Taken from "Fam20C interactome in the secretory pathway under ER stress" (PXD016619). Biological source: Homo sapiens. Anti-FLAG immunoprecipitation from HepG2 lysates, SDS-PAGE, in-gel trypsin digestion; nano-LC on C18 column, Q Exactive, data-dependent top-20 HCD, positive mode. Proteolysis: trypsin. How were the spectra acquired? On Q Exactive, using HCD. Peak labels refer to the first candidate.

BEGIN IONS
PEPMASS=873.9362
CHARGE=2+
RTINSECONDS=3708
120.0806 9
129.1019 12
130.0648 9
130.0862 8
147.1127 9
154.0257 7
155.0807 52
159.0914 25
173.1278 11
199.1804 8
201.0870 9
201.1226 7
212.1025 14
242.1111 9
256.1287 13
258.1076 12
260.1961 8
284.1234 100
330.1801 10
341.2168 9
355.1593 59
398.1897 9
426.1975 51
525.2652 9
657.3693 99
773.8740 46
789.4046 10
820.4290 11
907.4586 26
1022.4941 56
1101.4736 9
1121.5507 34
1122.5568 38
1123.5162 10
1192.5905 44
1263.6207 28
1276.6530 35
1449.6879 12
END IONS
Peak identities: 147.1127 y1 | 260.1961 y2 | 657.3693 y5 | 820.4290 y6 | 907.4586 y7 | 1022.4941 y8 | 1121.5507 y9 | 1192.5905 y10 | 1263.6207 y11 | 1449.6879 y13 | 773.8740 y14^2 | 201.1226 b2 | 129.1019 y1-18 | 130.0862 y1-17 | 173.1278 a2 | 155.0807 PG internal | 201.0870 EA internal | 212.1025 PN internal | 242.1111 SPG internal | 258.1076 GEA internal | 284.1234 PGE internal | 355.1593 PGEA internal | 426.1975 PGEAA internal | 525.2652 PGEAAV internal | 159.0914 imm W | 1122.5568 y9 iso1
Sequence: LSPGEAAVDSYPNWLK - 99%
Formula: C80H119N19O25 | Calculated mass: 1745.8625 Da | Cleavages seen: 11 of 15 | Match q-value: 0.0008 | Protein: Extracellular serine/threonine protein kinase FAM20C (FAM20C, Q8IXL6) | Species: Homo sapiens | Measured neutral mass: 1745.858 Da | Cleavage: one end was not made by the enzyme